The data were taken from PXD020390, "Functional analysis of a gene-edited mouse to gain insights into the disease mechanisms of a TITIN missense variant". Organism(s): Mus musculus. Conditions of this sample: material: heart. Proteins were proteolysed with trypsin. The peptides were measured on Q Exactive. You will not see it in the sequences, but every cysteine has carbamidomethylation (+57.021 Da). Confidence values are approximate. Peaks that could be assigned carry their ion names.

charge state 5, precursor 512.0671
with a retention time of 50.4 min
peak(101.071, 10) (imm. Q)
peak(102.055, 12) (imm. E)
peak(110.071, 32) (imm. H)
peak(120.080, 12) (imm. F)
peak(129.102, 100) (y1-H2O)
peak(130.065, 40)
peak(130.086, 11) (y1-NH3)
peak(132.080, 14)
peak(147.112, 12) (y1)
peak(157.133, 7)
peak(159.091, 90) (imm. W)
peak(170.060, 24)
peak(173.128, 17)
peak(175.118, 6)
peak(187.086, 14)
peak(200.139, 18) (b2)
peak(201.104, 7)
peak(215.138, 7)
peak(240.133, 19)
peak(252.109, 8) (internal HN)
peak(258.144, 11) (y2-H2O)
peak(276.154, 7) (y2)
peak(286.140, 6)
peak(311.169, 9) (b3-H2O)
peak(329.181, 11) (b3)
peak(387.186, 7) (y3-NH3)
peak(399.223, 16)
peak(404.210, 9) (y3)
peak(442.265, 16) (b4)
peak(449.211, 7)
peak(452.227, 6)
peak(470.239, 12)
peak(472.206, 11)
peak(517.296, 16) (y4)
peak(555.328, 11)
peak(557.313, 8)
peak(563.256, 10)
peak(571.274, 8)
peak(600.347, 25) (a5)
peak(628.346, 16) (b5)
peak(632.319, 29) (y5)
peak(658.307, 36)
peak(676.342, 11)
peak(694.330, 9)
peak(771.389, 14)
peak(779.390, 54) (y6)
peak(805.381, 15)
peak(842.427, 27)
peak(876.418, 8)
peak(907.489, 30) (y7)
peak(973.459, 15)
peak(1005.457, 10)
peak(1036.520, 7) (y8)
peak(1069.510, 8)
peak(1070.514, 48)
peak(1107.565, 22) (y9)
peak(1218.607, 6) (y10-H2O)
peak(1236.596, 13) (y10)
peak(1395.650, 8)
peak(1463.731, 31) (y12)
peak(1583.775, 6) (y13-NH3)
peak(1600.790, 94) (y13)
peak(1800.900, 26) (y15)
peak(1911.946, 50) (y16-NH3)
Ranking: {"AKELWQSIHNLEAEKFDLQEK": 0.99}
Intensity explained: 64%; Protein match: Troponin T, cardiac muscle (Tnnt2, P50752); Protein positions: 246-266; Precursor neutral mass: 2555.299 Da